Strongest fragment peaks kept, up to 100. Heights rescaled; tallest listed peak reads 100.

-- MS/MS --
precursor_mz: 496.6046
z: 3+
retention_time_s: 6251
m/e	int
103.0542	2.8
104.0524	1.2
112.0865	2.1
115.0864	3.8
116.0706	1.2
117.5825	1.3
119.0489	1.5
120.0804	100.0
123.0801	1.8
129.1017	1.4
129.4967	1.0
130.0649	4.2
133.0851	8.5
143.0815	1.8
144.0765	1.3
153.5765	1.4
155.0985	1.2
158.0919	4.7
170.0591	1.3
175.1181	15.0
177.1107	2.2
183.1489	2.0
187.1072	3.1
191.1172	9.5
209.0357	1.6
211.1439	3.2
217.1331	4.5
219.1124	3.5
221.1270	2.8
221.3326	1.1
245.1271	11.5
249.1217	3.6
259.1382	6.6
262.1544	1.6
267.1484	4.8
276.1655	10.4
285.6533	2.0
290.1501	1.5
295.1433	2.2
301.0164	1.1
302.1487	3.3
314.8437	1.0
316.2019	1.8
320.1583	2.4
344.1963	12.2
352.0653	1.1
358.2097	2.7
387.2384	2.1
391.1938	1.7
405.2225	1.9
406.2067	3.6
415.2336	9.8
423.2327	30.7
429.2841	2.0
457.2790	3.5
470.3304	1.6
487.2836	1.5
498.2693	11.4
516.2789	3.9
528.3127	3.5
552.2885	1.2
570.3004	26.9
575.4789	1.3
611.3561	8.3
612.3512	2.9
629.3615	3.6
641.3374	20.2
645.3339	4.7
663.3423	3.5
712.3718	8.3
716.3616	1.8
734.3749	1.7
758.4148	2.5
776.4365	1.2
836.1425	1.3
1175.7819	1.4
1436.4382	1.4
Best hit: IPFVATFAAFFTR
ID confidence: high
Other contenders: -
PTMs: none
Chemical formula: C75H106N16O16
Mass error: -3.6 ppm
Intensity explained: 82%
Backbone bonds with an ion: 11 of 12
Measured neutral mass: 1486.792 Da
Order not fixed by the main ion series: I1-P2
Annotated peaks: 112.0865 is Imm-R-NH3; 115.0864 is int AA-CO; 120.0804 is Imm-F; 143.0815 is int AA; 158.0919 is y1-NH3; 175.1181 is y1; 183.1489 is a2; 191.1172 is int FA-CO; 211.1439 is b2; 217.1331 is int PF-CO; 219.1124 is int FA; 221.1270 is int TF-CO; 245.1271 is int PF; 249.1217 is int TF; 259.1382 is y2-NH3; 267.1484 is int FF-CO; 276.1655 is y2; 285.6533 is y4++; 290.1501 is int FAA; 295.1433 is int FF; 302.1487 is int ATF-H2O; 320.1583 is int ATF; 344.1963 is int PFV; 358.2097 is b3; 391.1938 is int ATFA; 405.2225 is y3-H2O; 406.2067 is y3-NH3; 415.2336 is int PFVA; 423.2327 is y3; 429.2841 is a4; 457.2790 is b4; 516.2789 is int PFVAT; 528.3127 is b5; 552.2885 is y4-H2O; 570.3004 is y4; 611.3561 is b6-H2O; 629.3615 is b6; 641.3374 is y5; 663.3423 is int PFVATF; 712.3718 is y6; 758.4148 is b7-H2O; 776.4365 is b7

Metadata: Organism: Nitrospira moscoviensis. Conditions of this sample: run type: fraction series; strain: M-1; genome: NZ_CP011801.1; material: cells; medium: NOB mineral salts medium with nitrite; setting: membrane bioreactor, steady state; extract: soluble protein fraction, high pH reversed-phase fractionated; fraction: high pH fraction 8. The enzyme used for digestion was trypsin. Instrument used: Q Exactive.